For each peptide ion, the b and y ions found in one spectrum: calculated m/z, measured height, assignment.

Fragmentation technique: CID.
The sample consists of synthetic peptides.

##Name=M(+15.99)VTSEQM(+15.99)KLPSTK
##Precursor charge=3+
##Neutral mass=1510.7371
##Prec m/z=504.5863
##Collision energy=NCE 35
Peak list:
- 247.111   15 b2
- 348.159   3 b3
- 432.245   13 y4
- 474.763   5 y8^2
- 539.284   3 y9^2
- 545.329   2 y5
- 582.800   13 y10^2
- 633.324   100 y11^2
- 683.323   12 b12^2

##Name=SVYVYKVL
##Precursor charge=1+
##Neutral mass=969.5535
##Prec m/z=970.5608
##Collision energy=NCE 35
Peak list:
- 350.171   7 b3
- 359.265   3 y3
- 449.239   11 b4
- 522.329   5 y4
- 612.303   12 b5
- 621.397   2 y5
- 740.398   8 b6
- 784.460   3 y6
- 839.466   100 b7

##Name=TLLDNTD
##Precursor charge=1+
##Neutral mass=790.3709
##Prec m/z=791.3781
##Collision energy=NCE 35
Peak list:
- 235.092   3 y2
- 328.223   9 b3
- 349.135   7 y3
- 443.250   29 b4
- 464.162   22 y4
- 557.293   56 b5
- 577.246   98 y5
- 658.341   100 b6
- 690.330   3 y6

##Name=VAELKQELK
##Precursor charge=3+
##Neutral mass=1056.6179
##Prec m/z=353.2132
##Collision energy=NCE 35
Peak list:
- 147.113   3 y1
- 171.113   9 b2
- 260.197   14 y2
- 300.155   2 b3
- 335.200   3 b6^2
- 379.742   14 y6^2
- 399.721   33 b7^2
- 444.263   27 y7^2
- 456.263   11 b8^2
- 479.782   100 y8^2
- 517.298   2 y4

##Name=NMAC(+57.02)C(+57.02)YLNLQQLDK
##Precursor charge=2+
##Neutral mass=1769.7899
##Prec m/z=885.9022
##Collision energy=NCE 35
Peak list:
- 262.140   8 y2
- 317.128   10 b3
- 375.224   17 y3
- 477.158   7 b4
- 486.280   10 y8^2
- 503.282   33 y4
- 631.341   55 y5
- 637.189   5 b5
- 647.827   3 y10^2
- 727.842   33 y11^2
- 744.425   37 y6
- 763.361   45 y12^2
- 800.252   20 b6
- 828.881   8 y13^2
- 858.468   100 y7
- 913.336   28 b7
- 971.552   55 y8
- 1027.379   13 b8
- 1134.615   37 y9
- 1140.464   32 b9
- 1268.522   25 b10
- 1294.646   53 y10
- 1396.581   22 b11
- 1454.677   42 y11
- 1509.665   17 b12
- 1525.714   28 y12
- 1624.692   18 b13

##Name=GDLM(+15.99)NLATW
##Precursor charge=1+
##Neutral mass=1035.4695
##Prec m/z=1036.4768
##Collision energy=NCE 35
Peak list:
- 433.175   4 b4
- 547.218   10 b5
- 604.309   7 y5
- 660.302   40 b6
- 731.339   64 b7
- 751.344   23 y6
- 832.387   100 b8
- 864.428   7 y7

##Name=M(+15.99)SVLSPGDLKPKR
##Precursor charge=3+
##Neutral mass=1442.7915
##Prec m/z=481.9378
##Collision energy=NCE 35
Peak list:
- 175.119   4 y1
- 235.075   17 b2
- 321.227   24 y5^2
- 334.143   30 b3
- 400.267   9 y3
- 407.251   2 y7^2
- 447.227   6 b4
- 455.777   22 y8^2
- 499.293   40 y9^2
- 528.362   2 y4
- 534.259   2 b5
- 555.835   100 y10^2
- 605.369   62 y11^2
- 631.312   2 b6
- 635.347   2 b12^2
- 641.446   2 y5
- 648.885   19 y12^2
- 803.360   2 b8
- 910.547   1 y8

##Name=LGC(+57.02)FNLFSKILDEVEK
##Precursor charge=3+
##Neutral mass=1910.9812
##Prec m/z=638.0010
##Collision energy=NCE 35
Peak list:
- 276.155   2 y2
- 331.143   11 b3
- 366.692   2 y6^2
- 375.224   5 y3
- 423.234   1 y7^2
- 478.212   3 b4
- 487.282   5 y8^2
- 504.266   20 y4
- 530.798   7 y9^2
- 534.271   8 b9^2
- 590.813   8 b10^2
- 592.255   6 b5
- 604.332   13 y10^2
- 619.293   42 y5
- 647.355   1 b11^2
- 660.874   5 y11^2
- 705.339   15 b6
- 717.896   22 y12^2
- 732.377   33 y6
- 769.390   9 b13^2
- 791.430   70 y13^2
- 818.924   8 b14^2
- 845.461   7 y7
- 852.407   5 b7
- 871.445   78 y14^2
- 883.445   3 b15^2
- 899.956   100 y15^2
- 939.439   3 b8
- 1060.589   2 y9
- 1067.534   7 b9
- 1180.618   2 b10

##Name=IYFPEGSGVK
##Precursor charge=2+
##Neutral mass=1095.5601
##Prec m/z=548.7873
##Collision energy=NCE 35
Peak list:
- 277.155   52 b2
- 337.179   2 y7^2
- 410.714   39 y8^2
- 424.223   29 b3
- 447.256   2 y5
- 492.245   4 y9^2
- 521.276   16 b4
- 576.299   1 y6
- 673.352   78 y7
- 820.420   100 y8
- 950.462   1 b9
- 983.483   4 y9

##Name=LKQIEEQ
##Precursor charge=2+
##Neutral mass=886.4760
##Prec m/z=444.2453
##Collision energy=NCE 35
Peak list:
- 147.076   31 y1
- 242.186   62 b2
- 276.119   31 y2
- 306.689   3 b5^2
- 370.245   39 b3
- 371.211   18 b6^2
- 387.703   56 y6^2
- 405.162   55 y3
- 483.329   83 b4
- 518.246   18 y4
- 612.372   61 b5
- 646.304   100 y5
- 741.414   55 b6
- 774.399   10 y6

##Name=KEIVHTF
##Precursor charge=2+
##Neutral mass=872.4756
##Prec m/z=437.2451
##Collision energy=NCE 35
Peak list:
- 166.086   17 y1
- 267.134   67 y2
- 304.182   25 b5^2
- 354.706   100 b6^2
- 371.229   8 b3
- 404.193   25 y3
- 470.297   17 b4
- 503.261   8 y4
- 607.356   83 b5
- 616.345   33 y5
- 745.388   83 y6